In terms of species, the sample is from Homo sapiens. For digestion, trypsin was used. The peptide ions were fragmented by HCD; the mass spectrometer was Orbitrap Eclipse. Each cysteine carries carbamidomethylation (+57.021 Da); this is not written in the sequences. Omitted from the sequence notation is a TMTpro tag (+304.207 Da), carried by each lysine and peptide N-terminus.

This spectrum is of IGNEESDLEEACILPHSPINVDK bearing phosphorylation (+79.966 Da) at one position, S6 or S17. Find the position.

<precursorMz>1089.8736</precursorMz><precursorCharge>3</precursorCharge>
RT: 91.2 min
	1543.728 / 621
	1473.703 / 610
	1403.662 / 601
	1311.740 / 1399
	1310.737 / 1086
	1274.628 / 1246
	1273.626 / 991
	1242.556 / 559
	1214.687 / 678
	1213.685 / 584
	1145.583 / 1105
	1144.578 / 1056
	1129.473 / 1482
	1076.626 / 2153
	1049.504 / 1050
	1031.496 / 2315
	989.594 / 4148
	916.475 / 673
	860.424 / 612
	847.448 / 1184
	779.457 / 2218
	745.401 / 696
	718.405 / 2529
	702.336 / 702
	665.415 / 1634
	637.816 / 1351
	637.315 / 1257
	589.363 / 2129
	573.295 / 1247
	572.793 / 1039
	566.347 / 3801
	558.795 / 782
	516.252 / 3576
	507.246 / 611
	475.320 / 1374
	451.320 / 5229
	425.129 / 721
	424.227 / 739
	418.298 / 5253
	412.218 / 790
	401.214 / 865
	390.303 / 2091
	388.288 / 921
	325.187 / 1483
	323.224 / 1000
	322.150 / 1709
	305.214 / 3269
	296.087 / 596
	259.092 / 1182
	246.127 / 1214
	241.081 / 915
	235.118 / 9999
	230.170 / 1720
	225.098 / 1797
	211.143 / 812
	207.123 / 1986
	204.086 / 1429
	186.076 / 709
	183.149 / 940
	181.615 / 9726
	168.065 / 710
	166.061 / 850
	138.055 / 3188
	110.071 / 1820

Ion evidence (y7 at 1076.626, b7 at 1129.473 and y9 at 1310.737) fits S6, not S17. The modified site is S6, giving IGNEES[Phospho]DLEEACILPHSPINVDK.

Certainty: very high, 99%
Fragment annotation: {"451.320": "y1", "566.347": "y2", "665.415": "y3", "779.457": "y4", "989.594": "y6", "1076.626": "y7", "1213.685": "y8", "1310.737": "y9", "418.298": "b1", "475.320": "b2", "589.363": "b3", "718.405": "b4", "847.448": "b5", "1129.473": "b7", "1242.556": "b8", "916.475": "b6-H3PO4", "1031.496": "b7-H3PO4", "1144.578": "b8-H3PO4", "1273.626": "b9-H3PO4", "1473.703": "b11-H3PO4", "390.303": "a1", "322.150": "int. PHS", "325.187": "int. PIN", "412.218": "int. SPIN", "110.071": "immonium H", "305.214": "whole tag", "1145.583": "b8-H3PO4 13C", "1214.687": "y8 13C", "1274.628": "b9-H3PO4 13C", "1311.740": "y9 13C"}